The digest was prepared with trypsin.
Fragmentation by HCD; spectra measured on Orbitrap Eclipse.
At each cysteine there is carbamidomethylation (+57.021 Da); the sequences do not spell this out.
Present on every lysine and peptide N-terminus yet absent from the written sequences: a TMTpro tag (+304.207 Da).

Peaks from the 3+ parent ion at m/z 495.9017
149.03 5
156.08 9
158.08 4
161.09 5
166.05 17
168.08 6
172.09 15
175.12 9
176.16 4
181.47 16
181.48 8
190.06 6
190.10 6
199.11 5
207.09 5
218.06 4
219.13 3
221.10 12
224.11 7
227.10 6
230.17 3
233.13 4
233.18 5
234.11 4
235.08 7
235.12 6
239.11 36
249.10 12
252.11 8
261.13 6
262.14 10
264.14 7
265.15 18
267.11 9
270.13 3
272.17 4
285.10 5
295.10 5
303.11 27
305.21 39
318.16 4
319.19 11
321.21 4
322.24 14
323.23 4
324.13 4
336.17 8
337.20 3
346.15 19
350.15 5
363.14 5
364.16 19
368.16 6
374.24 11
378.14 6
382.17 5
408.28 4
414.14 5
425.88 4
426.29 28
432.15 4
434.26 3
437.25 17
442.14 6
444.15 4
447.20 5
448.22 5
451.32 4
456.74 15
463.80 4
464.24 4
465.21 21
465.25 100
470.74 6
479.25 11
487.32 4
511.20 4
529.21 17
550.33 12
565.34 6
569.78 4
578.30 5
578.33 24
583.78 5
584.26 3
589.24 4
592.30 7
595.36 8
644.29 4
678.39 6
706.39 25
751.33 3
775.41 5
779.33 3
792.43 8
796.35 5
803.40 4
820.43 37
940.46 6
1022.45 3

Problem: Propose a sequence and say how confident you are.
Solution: CLQNHPEHM(+15.99)
Probability correct: 0.99
Also possible: none found

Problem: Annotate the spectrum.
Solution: 166.05 y1 | 303.11 y2 | 432.15 y3 | 529.21 y4 | 465.25 b1 | 578.33 b2 | 706.39 b3 | 820.43 b4 | 479.25 b5++ | 592.30 b7++ | 239.11 y2-CH4SO | 285.10 y2-H2O | 368.16 y3-CH4SO | 414.14 y3-H2O | 465.21 y4-CH4SO | 511.20 y4-H2O | 803.40 b4-NH3 | 940.46 b5-NH3 | 470.74 b5-NH3++ | 583.78 b7-NH3++ | 437.25 a1 | 550.33 a2 | 678.39 a3 | 792.43 a4 | 346.15 int. HPE-H2O | 364.16 int. HPE | 305.21 whole tag

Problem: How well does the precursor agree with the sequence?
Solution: By calculation the m/z is 495.9014, which means an error of +0.5 ppm.

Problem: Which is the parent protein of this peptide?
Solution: Glycerol-3-phosphate dehydrogenase [NAD(+)], cytoplasmic (GPD1, P21695, Homo sapiens), residues 341 to 349 (shared; other genes: 1).

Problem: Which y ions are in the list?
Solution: y1, y2, y3 and y4.